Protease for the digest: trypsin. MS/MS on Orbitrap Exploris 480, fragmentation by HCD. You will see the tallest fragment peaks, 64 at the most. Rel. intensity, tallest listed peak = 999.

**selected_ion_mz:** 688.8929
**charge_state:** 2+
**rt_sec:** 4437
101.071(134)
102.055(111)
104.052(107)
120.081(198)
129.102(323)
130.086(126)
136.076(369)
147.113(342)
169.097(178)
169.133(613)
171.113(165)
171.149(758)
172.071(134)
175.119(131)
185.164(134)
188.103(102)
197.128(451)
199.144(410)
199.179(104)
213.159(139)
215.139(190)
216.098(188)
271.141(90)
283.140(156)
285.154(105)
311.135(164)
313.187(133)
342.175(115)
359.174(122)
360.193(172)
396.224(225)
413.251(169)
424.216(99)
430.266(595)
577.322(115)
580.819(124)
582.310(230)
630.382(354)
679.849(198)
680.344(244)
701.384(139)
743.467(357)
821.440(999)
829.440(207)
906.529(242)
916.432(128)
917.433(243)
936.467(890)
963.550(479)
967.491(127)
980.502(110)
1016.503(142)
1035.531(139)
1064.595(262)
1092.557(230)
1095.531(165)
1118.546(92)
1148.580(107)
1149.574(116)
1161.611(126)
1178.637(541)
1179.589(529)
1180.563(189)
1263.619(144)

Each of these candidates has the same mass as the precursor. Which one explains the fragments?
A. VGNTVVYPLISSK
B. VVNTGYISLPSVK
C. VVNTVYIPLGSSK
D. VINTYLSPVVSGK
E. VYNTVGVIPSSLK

VVNTGYISLPSVK, listed as B.

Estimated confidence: 0.99
Marked peaks: y1 +K at 147.113, y4 +PSV at 430.266, y6 +SL at 630.382, y7 +I at 743.467, y8 +Y at 906.529, y9 +G at 963.550, y10 +T at 1064.595, y11 +N at 1178.637, b2 +VV at 199.144, b3 +N at 313.187, y1-18 at 129.102, y1-17 at 130.086, y11-17 at 1161.611, y11-18(2+) at 580.819, b4-18 at 396.224, a2 at 171.149, imm(Y) at 136.076
Probable second peptide in the scan: LGNGVDPFSTIEK/2 at m/z 688.86, with b2 at 171.113, b3 at 285.154, b4 at 342.175, y5 at 577.322, y7 at 821.440, y8 at 936.467, y9 at 1035.531, y10 at 1092.557, y12 at 1263.619